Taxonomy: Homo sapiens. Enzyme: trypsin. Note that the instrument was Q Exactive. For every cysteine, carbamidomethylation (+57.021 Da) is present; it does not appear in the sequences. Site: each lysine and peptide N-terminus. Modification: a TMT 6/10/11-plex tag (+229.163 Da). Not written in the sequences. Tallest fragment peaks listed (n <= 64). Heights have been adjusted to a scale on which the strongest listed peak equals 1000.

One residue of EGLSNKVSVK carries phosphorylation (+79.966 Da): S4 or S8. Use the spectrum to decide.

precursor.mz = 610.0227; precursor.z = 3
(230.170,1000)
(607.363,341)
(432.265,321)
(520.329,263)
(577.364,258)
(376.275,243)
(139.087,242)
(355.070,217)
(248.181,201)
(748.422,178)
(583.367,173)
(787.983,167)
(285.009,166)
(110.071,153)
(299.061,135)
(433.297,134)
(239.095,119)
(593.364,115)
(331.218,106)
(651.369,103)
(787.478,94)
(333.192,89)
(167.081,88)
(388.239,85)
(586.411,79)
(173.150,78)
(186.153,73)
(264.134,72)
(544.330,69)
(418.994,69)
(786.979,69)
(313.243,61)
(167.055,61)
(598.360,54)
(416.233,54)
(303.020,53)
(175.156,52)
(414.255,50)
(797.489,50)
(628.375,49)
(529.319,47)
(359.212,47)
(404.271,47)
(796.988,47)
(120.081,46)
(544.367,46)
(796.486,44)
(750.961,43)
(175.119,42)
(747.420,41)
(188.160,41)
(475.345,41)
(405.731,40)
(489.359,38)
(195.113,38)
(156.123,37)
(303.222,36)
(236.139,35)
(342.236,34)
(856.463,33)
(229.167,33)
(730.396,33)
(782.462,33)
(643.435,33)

S8 bears the modification, and the peptide is EGLSNKVS[+79.9663]VK. Localization to S8 is in line with b6++ at 544.330 and b5+ at 730.396; localization to S4 is not.

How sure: very high, 99%
Fragment assignments: 376.275 [y1+], 475.345 [y2+], 359.212 [b1+], 416.233 [b2+], 529.319 [b3+], 730.396 [b5+], 544.330 [b6++], 544.367 [y3-H3PO4+], 643.435 [y4-H3PO4+], 628.375 [b8-H3PO4++], 331.218 [a1+], 388.239 [a2+], 577.364 [p-H3PO4+++], 230.170 [intact tag]